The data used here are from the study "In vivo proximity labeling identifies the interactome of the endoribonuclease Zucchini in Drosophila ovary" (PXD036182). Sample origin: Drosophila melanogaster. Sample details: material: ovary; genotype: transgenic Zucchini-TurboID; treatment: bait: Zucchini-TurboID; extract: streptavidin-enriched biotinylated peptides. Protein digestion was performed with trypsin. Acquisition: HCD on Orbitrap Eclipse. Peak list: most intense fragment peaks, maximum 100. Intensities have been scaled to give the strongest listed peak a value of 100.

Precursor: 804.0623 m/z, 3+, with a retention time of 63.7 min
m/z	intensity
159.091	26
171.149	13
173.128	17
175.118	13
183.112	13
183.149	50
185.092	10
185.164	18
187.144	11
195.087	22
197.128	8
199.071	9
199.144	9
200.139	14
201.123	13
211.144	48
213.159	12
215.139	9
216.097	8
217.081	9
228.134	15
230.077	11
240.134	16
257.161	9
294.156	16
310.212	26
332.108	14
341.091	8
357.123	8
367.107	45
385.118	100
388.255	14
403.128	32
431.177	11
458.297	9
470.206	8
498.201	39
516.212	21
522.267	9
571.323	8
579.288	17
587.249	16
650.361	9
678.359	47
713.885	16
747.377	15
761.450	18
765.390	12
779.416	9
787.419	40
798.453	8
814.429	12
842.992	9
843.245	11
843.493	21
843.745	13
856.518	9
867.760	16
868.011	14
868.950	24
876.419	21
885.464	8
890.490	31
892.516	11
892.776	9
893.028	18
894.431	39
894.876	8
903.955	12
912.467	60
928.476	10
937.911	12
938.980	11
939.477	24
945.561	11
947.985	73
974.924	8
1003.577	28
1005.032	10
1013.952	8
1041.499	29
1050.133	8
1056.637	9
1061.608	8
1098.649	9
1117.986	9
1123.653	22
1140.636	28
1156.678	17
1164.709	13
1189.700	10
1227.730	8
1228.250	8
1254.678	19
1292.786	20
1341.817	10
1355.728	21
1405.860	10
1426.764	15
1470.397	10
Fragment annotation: y1 +R (175.12) | y7 (761.45) | y8 +E (890.49) | y9 +L (1003.58) | y10 +H (1140.64) | y11 +N (1254.68) | y12 +T (1355.73) | y13 +A (1426.76) | y13(2+) (713.89) | y14(2+) +F (787.42) | y15(2+) +Y (868.95) | y16(2+) +S (912.47) | y17(2+) +A (947.99) | b4 (403.13) | b5 +L (516.21) | b6 +A (587.25) | y16-NH3(2+) (903.96) | y17-H2O(2+) (938.98) | y17-NH3(2+) (939.48) | b4-H2O (385.12) | b5-H2O (498.20)
Proposed peptides:
  C[Pyro-carbamidomethyl]GTTLASYFATNHLESTLTLAR | 70%